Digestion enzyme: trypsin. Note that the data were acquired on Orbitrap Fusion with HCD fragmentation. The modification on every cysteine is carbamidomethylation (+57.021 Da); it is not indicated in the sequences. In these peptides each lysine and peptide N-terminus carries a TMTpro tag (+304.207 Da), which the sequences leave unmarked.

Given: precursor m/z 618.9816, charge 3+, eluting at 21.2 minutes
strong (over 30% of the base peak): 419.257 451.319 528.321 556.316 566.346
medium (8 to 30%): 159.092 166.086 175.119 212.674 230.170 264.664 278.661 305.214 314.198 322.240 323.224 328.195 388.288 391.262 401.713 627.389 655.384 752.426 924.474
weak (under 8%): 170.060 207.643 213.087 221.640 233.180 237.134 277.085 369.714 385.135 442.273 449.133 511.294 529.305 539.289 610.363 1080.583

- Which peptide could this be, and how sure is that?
  * NHVM[+15.9949]EGDWDK, probability 99%

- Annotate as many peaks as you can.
  159.09,immonium W
237.13,internal HV
277.09,internal M[+15.9949]E
278.66,b2 2+
305.21,tag ion
328.20,b3 2+
391.26,a1
401.71,b4 2+
419.26,b1
449.13,internal M[+15.9949]EGD
451.32,y1
528.32,a2
539.29,b2-NH3
556.32,b2
566.35,y2
627.39,a3
655.38,b3
752.43,y3
924.47,y5